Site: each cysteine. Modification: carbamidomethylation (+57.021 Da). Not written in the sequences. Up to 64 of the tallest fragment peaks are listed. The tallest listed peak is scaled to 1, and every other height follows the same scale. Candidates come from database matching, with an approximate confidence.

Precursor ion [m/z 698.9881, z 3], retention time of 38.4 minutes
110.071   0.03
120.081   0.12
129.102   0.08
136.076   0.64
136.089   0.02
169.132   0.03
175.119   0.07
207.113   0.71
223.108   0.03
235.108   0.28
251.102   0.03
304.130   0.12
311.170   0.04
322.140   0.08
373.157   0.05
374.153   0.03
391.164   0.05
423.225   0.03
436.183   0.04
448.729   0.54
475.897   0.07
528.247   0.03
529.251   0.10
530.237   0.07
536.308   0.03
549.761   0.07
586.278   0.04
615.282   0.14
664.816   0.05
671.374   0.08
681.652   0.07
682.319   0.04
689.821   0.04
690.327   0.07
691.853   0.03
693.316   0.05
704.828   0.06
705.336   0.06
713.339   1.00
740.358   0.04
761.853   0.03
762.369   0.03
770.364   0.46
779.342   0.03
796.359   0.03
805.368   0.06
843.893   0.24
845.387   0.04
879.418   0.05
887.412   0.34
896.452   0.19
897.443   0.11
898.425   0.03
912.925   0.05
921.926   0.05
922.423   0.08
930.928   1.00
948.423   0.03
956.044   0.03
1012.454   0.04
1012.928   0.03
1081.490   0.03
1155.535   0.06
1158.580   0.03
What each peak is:
- 175.119: y(1) +R
- 529.251: y(4) +PPC
- 896.452: y(7) +PNR
- 448.729: y(7)²⁺
- 549.761: y(9)²⁺ +SD
- 615.282: y(10)²⁺ +M
- 664.816: y(11)²⁺ +V
- 713.339: y(12)²⁺ +P
- 770.364: y(13)²⁺ +N
- 843.893: y(14)²⁺ +F
- 887.412: y(15)²⁺ +S
- 930.928: y(16)²⁺ +S
- 1012.454: y(17)²⁺ +Y
- 235.108: b(2) +AY
- 322.140: b(3) +S
- 879.418: y(7)-NH3
- 1081.490: y(9)-NH3
- 704.828: y(12)-NH3²⁺
- 761.853: y(13)-NH3²⁺
- 921.926: y(16)-H2O²⁺
- 922.423: y(16)-NH3²⁺
- 304.130: b(3)-H2O
- 391.164: b(4)-H2O
- 207.113: a(2)
- 693.316: precursor-NH3³⁺
- 223.108: internal-YS-CO
- 251.102: internal-YS
- 311.170: internal-NPV
- 436.183: internal-SSFN
- 120.081: imm(F)
- 136.076: imm(Y)
Putative peptide: AYSSFNPVMSDPNRPPCR
Confidence in the match: near certain, 99%
PTMs: only the fixed ones | Molecular formula: C89H135N27O28S2 | Explained intensity: 82% | Cleavages seen: 12 of 17 | Source protein: Carboxypeptidase E (Cpe, Q00493) | Position in protein: 284-301 | Organism: Mus musculus

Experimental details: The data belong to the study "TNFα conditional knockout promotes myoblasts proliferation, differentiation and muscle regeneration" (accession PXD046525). The biological material was derived from Mus musculus. Proteolytic enzyme: trypsin. Fragmentation was carried out by HCD, with Orbitrap Exploris 480 as the instrument.